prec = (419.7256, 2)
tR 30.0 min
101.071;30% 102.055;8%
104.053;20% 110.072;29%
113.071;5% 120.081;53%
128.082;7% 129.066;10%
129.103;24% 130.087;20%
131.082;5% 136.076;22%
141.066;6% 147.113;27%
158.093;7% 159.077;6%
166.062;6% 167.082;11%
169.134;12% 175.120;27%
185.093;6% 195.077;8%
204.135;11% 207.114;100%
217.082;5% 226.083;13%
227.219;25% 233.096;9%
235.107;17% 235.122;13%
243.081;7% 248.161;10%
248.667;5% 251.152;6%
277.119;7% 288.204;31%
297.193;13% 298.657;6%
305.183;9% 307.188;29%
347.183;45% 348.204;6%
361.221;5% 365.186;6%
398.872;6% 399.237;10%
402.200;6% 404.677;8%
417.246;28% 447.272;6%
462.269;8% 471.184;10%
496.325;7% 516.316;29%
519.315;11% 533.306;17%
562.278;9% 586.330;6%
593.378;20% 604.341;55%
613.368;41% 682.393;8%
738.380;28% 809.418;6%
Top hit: SFAATVSR (confident, 99%)
Formula: C36H59N11O12
Calculated mass: 837.4345 Da
Precursor error: +2.6 ppm
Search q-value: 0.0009
Source protein: E3 ubiquitin-protein ligase UBR4 isoform X1 (ubr4, A0AC58IL79)
Protein's organism: Danio rerio
Marked peaks: 207.114 a2, 604.341 y6, 120.081 immonium F, 175.120 y1, 533.306 y5, 235.107 b2, 462.269 y4, 158.093 y1-NH3, 586.330 y6-H2O, 361.221 y3

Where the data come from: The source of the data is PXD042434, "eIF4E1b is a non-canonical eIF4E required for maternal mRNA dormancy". The material is from Danio rerio. The digest was prepared with trypsin. Fragment ions were generated by HCD.